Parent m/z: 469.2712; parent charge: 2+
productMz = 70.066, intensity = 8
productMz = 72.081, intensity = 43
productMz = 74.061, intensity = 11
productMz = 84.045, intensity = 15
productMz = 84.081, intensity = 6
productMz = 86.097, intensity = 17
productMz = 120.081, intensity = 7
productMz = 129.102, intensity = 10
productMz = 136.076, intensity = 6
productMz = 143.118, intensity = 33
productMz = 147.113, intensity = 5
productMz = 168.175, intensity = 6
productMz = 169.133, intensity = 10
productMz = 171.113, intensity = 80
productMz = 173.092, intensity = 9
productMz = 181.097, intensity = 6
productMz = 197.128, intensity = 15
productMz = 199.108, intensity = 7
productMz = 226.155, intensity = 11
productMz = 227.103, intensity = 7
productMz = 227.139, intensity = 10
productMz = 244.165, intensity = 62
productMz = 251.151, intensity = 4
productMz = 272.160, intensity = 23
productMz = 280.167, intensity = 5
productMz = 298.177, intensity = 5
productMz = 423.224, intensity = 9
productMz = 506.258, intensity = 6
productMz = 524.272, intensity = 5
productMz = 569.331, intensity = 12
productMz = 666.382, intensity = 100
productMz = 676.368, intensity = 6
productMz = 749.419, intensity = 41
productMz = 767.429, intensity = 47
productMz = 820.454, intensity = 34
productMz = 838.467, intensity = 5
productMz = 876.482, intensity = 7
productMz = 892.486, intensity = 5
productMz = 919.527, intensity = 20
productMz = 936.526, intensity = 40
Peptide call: VATPVPEPK
How sure: very strong
PTMs: none | Precursor error: -0.2 ppm | Share of listed intensity explained: 84% | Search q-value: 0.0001 | Stretches of unproven order: V5-E7
Peak labels:
productMz = 70.066, intensity = 8, annotation = imm(P)
productMz = 72.081, intensity = 43, annotation = imm(V)
productMz = 74.061, intensity = 11, annotation = imm(T)
productMz = 84.045, intensity = 15, annotation = imm(E-H2O)
productMz = 84.081, intensity = 6, annotation = imm(K-NH3)
productMz = 86.097, intensity = 17, annotation = unassigned
productMz = 120.081, intensity = 7, annotation = unassigned
productMz = 129.102, intensity = 10, annotation = y1-H2O
productMz = 136.076, intensity = 6, annotation = unassigned
productMz = 143.118, intensity = 33, annotation = a2
productMz = 147.113, intensity = 5, annotation = y1
productMz = 168.175, intensity = 6, annotation = unassigned
productMz = 169.133, intensity = 10, annotation = int PV-CO
productMz = 171.113, intensity = 80, annotation = b2
productMz = 173.092, intensity = 9, annotation = int AT
productMz = 181.097, intensity = 6, annotation = int TP-H2O
productMz = 197.128, intensity = 15, annotation = int PV
productMz = 199.108, intensity = 7, annotation = int TP
productMz = 226.155, intensity = 11, annotation = y2-H2O
productMz = 227.103, intensity = 7, annotation = int PE
productMz = 227.139, intensity = 10, annotation = y2-NH3
productMz = 244.165, intensity = 62, annotation = y2
productMz = 251.151, intensity = 4, annotation = unassigned
productMz = 272.160, intensity = 23, annotation = b3
productMz = 280.167, intensity = 5, annotation = int TPV-H2O
productMz = 298.177, intensity = 5, annotation = int TPV
productMz = 423.224, intensity = 9, annotation = int PVPE
productMz = 506.258, intensity = 6, annotation = unassigned
productMz = 524.272, intensity = 5, annotation = unassigned
productMz = 569.331, intensity = 12, annotation = y5
productMz = 666.382, intensity = 100, annotation = y6
productMz = 676.368, intensity = 6, annotation = b7-H2O
productMz = 749.419, intensity = 41, annotation = y7-H2O
productMz = 767.429, intensity = 47, annotation = y7
productMz = 820.454, intensity = 34, annotation = y8-H2O
productMz = 838.467, intensity = 5, annotation = y8
productMz = 876.482, intensity = 7, annotation = unassigned
productMz = 892.486, intensity = 5, annotation = unassigned
productMz = 919.527, intensity = 20, annotation = unassigned
productMz = 936.526, intensity = 40, annotation = unassigned

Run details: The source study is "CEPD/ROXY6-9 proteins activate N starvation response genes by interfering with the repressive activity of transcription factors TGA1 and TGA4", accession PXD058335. Species: Arabidopsis thaliana. Conditions of this sample: strain: Col-0; material: root; treatment: biotin 150 µM, 1 h; extract: streptavidin pull-down of biotinylated proteins. Digested with trypsin. Spectrometer: Q Exactive HF. Processing: isotope clusters collapsed and converted to charge 1; other peaks left as measured.